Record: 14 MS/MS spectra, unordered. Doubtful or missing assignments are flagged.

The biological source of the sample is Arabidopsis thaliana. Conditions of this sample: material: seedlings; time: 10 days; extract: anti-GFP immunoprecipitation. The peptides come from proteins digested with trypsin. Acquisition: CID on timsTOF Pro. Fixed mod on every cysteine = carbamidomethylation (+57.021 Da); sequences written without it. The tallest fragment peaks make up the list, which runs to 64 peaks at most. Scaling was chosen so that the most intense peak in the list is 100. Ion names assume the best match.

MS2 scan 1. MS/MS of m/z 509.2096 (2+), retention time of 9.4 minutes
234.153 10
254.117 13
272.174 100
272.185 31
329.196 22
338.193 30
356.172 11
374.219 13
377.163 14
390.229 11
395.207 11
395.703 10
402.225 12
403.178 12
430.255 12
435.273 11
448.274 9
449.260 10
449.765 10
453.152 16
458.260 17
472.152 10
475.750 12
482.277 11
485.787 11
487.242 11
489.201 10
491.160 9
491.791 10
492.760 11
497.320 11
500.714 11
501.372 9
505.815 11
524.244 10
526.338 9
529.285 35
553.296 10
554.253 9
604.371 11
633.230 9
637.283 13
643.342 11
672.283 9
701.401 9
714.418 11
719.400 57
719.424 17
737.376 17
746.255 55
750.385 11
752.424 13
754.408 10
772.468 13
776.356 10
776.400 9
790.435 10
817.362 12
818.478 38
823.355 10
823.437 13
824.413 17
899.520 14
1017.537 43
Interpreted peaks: y2 at 272.17 | b7 at 746.26
First choice: EDDEAGEPR (60%) / other (40%)

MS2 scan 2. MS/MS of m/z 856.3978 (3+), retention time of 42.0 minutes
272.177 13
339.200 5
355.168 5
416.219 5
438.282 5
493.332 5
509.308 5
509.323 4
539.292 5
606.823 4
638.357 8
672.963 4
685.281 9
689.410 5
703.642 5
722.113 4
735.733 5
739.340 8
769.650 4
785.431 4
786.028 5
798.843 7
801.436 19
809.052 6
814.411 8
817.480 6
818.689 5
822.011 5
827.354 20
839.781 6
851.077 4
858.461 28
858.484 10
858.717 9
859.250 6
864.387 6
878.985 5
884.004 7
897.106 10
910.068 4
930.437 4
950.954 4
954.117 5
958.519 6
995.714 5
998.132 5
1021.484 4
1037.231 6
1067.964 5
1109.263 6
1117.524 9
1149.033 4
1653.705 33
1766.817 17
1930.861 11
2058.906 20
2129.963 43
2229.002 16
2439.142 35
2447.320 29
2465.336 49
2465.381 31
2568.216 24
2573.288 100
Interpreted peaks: y2 at 272.18 | b5 at 438.28 | b6 at 509.31 | b7 at 638.36 | y11^2 at 685.28 | y14^2 at 798.84 | y15^2 at 827.35 | y15 at 1653.71 | y18 at 2058.91 | y20 at 2229.00 | y22 at 2439.14
First choice: GAPIVAEYLGGAVNCDAHHM(ox)TDPR (90%)

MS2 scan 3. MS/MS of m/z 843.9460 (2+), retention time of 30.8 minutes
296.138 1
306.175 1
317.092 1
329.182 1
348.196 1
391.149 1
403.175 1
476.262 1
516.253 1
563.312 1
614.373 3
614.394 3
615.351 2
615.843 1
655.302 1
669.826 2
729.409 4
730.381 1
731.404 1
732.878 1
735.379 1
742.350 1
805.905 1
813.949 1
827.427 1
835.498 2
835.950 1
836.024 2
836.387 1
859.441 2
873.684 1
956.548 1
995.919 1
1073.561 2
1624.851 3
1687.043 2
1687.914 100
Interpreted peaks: b4 at 329.18 | y5 at 614.37 | y12^2 at 730.38 | b8 at 859.44 | y8 at 956.55
First choice: GGITECLKVDPDKVR (90%)

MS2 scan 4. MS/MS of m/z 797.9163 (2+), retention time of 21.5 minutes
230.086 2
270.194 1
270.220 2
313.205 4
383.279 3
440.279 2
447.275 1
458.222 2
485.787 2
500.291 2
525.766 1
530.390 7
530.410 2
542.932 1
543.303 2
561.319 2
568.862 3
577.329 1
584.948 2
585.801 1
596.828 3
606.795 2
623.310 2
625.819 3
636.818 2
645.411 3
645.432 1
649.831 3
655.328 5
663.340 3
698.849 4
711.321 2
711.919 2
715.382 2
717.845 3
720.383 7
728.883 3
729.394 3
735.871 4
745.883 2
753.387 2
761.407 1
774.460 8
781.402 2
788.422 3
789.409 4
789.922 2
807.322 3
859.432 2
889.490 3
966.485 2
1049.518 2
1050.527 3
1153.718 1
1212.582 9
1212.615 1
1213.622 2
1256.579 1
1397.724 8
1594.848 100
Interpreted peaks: y4 at 530.39 | y9^2 at 606.80 | y5 at 645.41 | y10^2 at 663.34 | y11^2 at 698.85 | y6 at 774.46 | precursor-NH3^2 at 789.41 | y7 at 889.49 | y8 at 1049.52 | y9 at 1212.58 | precursor at 1594.85
First choice: VVAIYCDEDKVKR (90%)

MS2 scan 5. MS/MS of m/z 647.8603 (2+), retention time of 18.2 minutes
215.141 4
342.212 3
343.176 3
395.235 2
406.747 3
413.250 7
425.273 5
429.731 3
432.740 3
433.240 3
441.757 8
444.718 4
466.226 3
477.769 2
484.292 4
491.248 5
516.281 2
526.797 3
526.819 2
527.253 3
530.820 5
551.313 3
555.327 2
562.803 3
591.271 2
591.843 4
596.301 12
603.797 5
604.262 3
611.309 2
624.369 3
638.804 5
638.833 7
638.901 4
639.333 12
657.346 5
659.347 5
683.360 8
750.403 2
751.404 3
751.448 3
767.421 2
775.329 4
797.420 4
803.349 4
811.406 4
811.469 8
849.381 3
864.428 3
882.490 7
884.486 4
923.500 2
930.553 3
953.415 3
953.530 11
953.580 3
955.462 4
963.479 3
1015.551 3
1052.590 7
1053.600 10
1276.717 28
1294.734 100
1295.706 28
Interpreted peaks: a2 at 215.14 | b3 at 342.21 | b4-H2O at 395.24 | b4 at 413.25 | y3 at 425.27 | y7-H2O^2 at 432.74 | y7-NH3^2 at 433.24 | y7^2 at 441.76 | b5 at 484.29 | y9^2 at 526.80 | precursor-NH3^2 at 639.33 | y5 at 683.36 | y7 at 882.49 | y8 at 953.53 | y9 at 1052.59 | precursor at 1294.73
First choice: ELVAAKEELHR (90%)

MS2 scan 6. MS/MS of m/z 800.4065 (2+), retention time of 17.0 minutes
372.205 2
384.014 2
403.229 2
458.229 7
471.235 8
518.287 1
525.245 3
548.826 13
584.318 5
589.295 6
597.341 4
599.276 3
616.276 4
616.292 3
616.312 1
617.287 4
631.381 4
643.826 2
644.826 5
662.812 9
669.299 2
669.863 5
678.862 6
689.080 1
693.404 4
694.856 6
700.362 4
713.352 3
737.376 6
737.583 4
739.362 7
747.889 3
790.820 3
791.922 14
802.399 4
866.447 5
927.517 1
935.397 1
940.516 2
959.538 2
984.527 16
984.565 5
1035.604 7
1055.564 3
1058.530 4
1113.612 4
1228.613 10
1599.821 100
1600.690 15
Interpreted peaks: b3 at 372.21 | y4 at 518.29 | b5 at 616.28 | y11^2 at 678.86 | y10 at 1228.61 | precursor at 1599.82
First choice: GWKDEPQQIPHHK (90%)

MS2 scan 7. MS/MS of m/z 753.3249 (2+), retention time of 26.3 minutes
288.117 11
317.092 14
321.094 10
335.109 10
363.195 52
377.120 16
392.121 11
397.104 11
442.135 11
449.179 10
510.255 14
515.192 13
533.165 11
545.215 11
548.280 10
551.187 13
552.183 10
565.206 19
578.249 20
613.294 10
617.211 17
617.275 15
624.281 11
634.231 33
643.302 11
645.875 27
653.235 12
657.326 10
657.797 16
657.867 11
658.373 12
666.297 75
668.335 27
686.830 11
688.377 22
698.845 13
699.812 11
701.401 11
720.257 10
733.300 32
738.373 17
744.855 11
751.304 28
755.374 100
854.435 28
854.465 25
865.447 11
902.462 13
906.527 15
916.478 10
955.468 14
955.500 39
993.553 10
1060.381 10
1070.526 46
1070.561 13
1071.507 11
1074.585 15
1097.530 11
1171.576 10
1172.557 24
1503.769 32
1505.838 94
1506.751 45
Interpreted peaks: b3-H2O at 317.09 | b3 at 335.11 | y3 at 363.20 | y4 at 510.26 | b5-H2O at 533.17 | b5 at 551.19 | b6-H2O at 634.23 | y12-NH3^2 at 657.80 | y12^2 at 666.30 | y6 at 668.34 | b7-H2O at 733.30 | b7 at 751.30 | y7 at 755.37 | y8 at 854.44 | y9 at 955.47 | y10 at 1070.53 | y11 at 1171.58
First choice: SSCTDTVSSAFDTK (90%)

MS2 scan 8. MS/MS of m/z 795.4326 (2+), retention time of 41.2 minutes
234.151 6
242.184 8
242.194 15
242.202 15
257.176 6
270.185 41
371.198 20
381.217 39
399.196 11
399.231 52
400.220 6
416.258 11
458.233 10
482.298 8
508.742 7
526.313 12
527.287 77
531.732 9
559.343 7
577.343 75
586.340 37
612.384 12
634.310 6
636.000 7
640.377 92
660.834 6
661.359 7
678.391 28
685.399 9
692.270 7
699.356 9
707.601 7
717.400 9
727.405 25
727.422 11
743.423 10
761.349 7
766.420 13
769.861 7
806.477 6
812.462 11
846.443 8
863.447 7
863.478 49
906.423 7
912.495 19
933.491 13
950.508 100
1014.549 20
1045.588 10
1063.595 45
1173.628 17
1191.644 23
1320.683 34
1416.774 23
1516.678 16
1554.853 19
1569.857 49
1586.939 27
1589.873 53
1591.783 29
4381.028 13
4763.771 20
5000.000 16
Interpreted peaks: a2 at 242.19 | b3 at 399.23 | b4 at 527.29 | a5 at 612.38 | b5 at 640.38 | y11^2 at 660.83 | y12^2 at 717.40 | b6 at 727.41 | y7-NH3 at 846.44 | y7 at 863.48 | y8 at 950.51 | y9-H2O at 1045.59 | y9 at 1063.60 | y10-H2O at 1173.63 | y10 at 1191.64 | y11 at 1320.68 | precursor at 1589.87
First choice: RIEQLSKEVSCLK (60%) / RIQELSKEVSCLK (15%) / other (25%)
The peaks leave doubt about the order of one residue pair.

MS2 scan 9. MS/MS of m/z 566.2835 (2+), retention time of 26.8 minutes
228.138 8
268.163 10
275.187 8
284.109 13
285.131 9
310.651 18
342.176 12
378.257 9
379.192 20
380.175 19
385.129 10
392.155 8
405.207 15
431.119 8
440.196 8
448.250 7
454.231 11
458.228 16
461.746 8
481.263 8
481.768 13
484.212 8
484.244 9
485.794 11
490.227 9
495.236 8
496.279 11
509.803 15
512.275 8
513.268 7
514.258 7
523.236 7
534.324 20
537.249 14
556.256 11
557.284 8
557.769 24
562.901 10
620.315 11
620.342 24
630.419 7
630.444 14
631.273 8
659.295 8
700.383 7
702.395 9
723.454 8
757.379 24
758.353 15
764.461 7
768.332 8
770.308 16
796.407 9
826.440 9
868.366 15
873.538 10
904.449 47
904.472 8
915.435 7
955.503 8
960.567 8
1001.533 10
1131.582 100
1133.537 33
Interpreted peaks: b2 at 228.14 | y6^2 at 379.19 | b4-NH3 at 495.24 | b4 at 512.28 | precursor-H2O^2 at 557.28 | y5 at 620.32 | y6 at 757.38 | b6-NH3 at 770.31 | y7 at 904.45 | precursor at 1131.58
First choice: NLFHDCVVK (90%)

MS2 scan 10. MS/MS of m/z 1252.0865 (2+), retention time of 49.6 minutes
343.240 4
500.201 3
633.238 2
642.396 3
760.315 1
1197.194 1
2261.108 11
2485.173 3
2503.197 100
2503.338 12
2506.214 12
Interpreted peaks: y3 at 343.24 | b5 at 500.20 | b7 at 760.32 | y20 at 2261.11
First choice: GGQPCPYDIVQESSEVDEGIPVK (60%) / other (40%)

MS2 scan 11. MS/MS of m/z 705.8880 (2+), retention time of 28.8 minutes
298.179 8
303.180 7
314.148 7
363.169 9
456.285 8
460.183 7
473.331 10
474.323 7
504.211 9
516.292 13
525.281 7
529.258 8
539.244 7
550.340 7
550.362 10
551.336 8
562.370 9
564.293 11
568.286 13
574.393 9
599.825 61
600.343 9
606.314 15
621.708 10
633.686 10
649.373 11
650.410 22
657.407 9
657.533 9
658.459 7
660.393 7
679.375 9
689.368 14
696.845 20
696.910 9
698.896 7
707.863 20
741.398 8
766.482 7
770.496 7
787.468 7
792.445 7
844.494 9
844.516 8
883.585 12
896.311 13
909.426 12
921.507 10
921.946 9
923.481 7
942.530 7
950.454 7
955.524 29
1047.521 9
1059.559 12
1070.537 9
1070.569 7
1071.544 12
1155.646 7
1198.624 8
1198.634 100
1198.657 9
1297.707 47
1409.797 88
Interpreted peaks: b4 at 456.29 | y4 at 550.34 | y9^2 at 599.83 | y6 at 792.45 | y8 at 1070.54 | y9 at 1198.62 | y10 at 1297.71
First choice: IVKDYNQYVLR (99%)

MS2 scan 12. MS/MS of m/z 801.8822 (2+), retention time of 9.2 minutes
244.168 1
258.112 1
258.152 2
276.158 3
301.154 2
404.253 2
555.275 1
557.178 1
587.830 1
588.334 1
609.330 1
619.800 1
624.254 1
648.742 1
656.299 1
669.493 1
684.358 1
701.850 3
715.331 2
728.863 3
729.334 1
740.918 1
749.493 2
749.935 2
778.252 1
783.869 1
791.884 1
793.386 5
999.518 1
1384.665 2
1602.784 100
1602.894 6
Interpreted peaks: y2 at 276.16 | a3 at 301.15 | y3 at 404.25 | y11^2 at 701.85 | precursor-NH3^2 at 793.39 | y11-H2O at 1384.67
First choice: AEQYSKEYAEKEK (90%)

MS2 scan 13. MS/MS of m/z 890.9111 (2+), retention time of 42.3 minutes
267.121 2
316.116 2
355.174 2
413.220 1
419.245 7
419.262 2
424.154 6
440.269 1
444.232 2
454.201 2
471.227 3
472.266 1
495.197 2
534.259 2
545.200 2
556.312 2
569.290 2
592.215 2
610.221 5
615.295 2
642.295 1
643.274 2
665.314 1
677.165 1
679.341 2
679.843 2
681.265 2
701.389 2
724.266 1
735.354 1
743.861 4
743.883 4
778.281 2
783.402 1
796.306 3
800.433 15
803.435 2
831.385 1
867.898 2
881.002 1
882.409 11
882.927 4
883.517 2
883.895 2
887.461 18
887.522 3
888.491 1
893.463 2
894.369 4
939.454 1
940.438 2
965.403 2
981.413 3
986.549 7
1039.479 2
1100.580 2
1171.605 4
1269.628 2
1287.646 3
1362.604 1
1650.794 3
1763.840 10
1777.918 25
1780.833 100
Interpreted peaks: a2 at 267.12 | internal-EAD at 316.12 | y3 at 419.25 | b3 at 424.15 | y7^2 at 444.23 | b4 at 495.20 | y4 at 556.31 | b5-H2O at 592.22 | b5 at 610.22 | y12^2 at 679.34 | y12^2 13C at 679.84 | b6 at 681.27 | y13-NH3^2 at 735.35 | y13^2 at 743.86 | b7-NH3 at 778.28 | y6-NH3 at 783.40 | y6 at 800.43 | precursor-NH3^2 at 882.41 | y7 at 887.46 | b8 at 894.37 | b9 at 981.41 | y8 at 986.55 | y9 at 1100.58 | y10 at 1171.61 | y11-NH3 at 1269.63 | b12 at 1362.60 | precursor at 1780.83
First choice: MYEADANVSPFHPFR (99%)

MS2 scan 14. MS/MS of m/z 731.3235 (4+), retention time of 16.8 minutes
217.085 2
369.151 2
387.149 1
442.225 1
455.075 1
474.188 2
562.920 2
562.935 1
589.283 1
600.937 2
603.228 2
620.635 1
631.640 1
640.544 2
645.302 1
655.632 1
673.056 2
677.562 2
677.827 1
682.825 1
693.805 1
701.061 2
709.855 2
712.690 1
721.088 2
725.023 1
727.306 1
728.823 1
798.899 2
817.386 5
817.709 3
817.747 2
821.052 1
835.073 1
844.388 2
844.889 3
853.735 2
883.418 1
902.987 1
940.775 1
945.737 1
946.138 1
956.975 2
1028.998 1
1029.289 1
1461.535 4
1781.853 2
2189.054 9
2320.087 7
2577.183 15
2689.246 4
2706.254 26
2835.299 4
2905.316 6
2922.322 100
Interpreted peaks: b2 at 217.09 | b4 at 474.19 | y14^3 at 562.92 | b5 at 603.23 | y23^3 at 945.74 | y19 at 2320.09 | y21 at 2577.18 | y22-NH3 at 2689.25 | y22 at 2706.25 | y23 at 2835.30 | precursor at 2922.32
First choice: SEEQEEGYRKPSYGRSEEQEEGYR (90%)